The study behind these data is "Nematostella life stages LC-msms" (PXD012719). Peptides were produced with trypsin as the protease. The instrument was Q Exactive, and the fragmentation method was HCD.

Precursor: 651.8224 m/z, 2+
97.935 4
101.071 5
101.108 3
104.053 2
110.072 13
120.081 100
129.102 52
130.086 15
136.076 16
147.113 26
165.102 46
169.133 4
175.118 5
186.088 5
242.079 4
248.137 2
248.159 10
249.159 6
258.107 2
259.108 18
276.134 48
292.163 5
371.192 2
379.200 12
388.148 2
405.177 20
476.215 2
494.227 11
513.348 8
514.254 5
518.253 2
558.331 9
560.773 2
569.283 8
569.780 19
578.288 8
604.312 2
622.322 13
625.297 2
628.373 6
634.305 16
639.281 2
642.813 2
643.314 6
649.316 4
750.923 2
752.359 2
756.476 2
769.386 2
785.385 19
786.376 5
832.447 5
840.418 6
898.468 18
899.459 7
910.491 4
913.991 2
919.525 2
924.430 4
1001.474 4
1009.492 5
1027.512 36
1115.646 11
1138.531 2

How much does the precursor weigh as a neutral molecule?
1301.630 Da, which is the difference m/z − 1.00728 multiplied by 2.

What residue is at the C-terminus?
Residue: lysine (K).

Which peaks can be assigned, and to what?
101.071 (immonium Q); 101.108 (immonium K); 104.053 (immonium M); 120.081 (immonium F); 129.102 (y1-H2O); 130.086 (y1-NH3); 136.076 (immonium Y); 147.113 (y1); 248.137 (a2); 248.159 (y2); 258.107 (internal QE); 259.108 (b2-NH3); 276.134 (b2); 292.163 (internal YK); 371.192 (internal QEL); 379.200 (y3); 388.148 (b3-NH3); 405.177 (b3); 476.215 (y4-H2O); 494.227 (y4); 514.254 (y8^2); 569.283 (y9-H2O^2); 569.780 (y9-NH3^2); 578.288 (y9^2); 604.312 (y5-H2O); 622.322 (y5); 642.813 (parent-H2O^2); 643.314 (parent-NH3^2); 785.385 (y6); 898.468 (y7); 1009.492 (y8-H2O); 1027.512 (y8); 1138.531 (b9-H2O)

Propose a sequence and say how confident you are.
FQELYKDMTK
Chance of being right: 99%

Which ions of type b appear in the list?
b2 and b3.

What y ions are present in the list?
y1, y2, y3, y4, y5, y6, y7, y8 and y9.

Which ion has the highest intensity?
The peak at m/z 120.081 comes from immonium F, that is, the immonium ion of phenylalanine.

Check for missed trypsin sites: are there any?
1 left uncut: after K6.